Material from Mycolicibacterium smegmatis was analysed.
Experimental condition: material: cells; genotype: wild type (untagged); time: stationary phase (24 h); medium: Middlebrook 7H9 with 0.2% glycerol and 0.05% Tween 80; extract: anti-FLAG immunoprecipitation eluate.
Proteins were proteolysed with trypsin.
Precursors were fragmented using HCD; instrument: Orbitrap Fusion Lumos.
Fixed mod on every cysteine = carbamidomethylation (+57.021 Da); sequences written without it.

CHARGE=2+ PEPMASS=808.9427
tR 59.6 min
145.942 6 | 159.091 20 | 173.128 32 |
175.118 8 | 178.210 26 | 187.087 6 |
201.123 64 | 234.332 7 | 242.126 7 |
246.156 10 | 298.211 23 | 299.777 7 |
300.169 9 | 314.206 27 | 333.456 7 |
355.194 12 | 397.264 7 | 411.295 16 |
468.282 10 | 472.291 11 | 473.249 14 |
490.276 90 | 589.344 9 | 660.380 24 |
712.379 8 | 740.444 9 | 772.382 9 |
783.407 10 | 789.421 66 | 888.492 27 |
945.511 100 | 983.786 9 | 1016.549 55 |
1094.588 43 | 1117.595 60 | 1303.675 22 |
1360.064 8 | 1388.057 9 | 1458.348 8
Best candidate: TVLWTAGVEAVPFAR (prob. 99%)
Elemental formula: C76H117N19O20; Share of listed intensity explained: 71%; Backbone bonds with an ion: 12 of 14; Order not shown by the fragments: T1-V2, P12-F13
Peaks accounted for: immonium W (159.09), a2 (173.13), y1 (175.12), b2 (201.12), y2 (246.16), internal-LW (300.17), b3 (314.21), y4-17 (473.25), y4 (490.28), y5 (589.34), y6 (660.38), y7 (789.42), y8 (888.49), y9 (945.51), y10 (1016.55), y11 (1117.60), y12 (1303.68)